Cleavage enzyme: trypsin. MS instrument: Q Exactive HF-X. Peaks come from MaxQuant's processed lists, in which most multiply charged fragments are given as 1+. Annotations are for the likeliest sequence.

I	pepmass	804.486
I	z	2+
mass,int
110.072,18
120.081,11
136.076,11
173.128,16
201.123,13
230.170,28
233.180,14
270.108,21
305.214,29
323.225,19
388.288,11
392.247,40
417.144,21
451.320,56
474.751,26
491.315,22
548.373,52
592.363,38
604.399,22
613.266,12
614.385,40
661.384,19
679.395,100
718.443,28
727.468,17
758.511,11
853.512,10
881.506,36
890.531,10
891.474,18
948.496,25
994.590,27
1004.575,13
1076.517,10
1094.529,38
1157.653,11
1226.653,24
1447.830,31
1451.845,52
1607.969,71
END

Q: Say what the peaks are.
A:
y1 +K(+304.21) 451.320
y2 +Y 614.385
y3 +I 727.468
y4 +Y 890.531
y5 +N 1004.575
b1 +(+304.21)-S 392.247
b2 +V 491.315
b3 +L 604.399
b4 +N 718.443
b5 +Y 881.506
b6 +I 994.590
b7 +Y 1157.653
a5 853.512
prec 1607.969
imm Y 136.076
intact tag 305.214

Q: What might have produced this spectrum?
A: {"(+304.21)-SVLNYIYK(+304.21)": 0.99}

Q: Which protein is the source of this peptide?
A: Ral GTPase-activating protein subunit alpha-1 isoform X1 (RALGAPA1, A0A9F5MTV0), residues 1937 to 1944.

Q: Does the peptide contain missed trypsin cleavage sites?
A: The peptide contains none.